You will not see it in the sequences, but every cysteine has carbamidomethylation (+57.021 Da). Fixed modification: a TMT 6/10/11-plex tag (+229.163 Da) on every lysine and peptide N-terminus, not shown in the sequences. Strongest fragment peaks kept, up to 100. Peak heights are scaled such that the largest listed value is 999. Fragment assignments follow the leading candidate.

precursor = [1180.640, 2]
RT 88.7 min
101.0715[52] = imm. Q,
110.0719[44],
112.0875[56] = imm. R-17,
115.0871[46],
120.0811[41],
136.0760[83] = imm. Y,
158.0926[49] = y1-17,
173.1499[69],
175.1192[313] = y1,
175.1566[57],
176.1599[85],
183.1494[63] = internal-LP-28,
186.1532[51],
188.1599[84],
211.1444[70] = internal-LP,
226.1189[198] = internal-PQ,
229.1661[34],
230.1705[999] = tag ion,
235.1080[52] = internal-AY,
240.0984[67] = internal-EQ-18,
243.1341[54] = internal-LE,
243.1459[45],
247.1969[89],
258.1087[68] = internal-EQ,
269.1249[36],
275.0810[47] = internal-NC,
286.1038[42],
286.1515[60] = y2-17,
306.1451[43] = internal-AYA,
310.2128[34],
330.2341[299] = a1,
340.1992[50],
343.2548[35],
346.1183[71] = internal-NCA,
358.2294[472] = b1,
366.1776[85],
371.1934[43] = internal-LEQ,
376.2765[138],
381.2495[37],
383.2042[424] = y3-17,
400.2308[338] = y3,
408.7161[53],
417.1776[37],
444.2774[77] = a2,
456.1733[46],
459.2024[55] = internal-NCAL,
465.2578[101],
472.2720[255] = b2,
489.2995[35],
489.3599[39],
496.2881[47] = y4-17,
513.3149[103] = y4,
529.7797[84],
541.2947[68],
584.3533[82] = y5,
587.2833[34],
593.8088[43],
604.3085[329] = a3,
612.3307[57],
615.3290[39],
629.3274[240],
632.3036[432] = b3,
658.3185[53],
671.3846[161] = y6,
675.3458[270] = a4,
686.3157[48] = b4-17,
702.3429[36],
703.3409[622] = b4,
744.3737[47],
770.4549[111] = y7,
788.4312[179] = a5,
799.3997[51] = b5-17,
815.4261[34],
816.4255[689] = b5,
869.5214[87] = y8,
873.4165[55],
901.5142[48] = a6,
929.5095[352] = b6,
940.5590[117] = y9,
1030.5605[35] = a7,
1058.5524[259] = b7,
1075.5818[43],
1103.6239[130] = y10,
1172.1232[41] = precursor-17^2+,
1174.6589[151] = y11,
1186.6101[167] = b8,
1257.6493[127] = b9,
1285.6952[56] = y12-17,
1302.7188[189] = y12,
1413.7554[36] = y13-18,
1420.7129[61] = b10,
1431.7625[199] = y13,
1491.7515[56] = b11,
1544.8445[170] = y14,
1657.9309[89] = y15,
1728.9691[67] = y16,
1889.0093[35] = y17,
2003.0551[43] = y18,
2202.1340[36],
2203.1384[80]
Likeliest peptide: QNCALLEQAYAVVSALPQR, probability 0.99
Modifications: only the fixed ones; Intensity explained: 81%; Bond coverage: 17 of 18; Protein's organism: Mus musculus; Neutral mass: 2359.265 Da; Residues the ladder does not order: P17-Q18

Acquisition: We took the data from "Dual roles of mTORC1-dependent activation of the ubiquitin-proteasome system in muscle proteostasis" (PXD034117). The sample is from Mus musculus. Sample details: material: skeletal muscle. Enzymatic digestion was performed using trypsin. MS used: Q Exactive HF.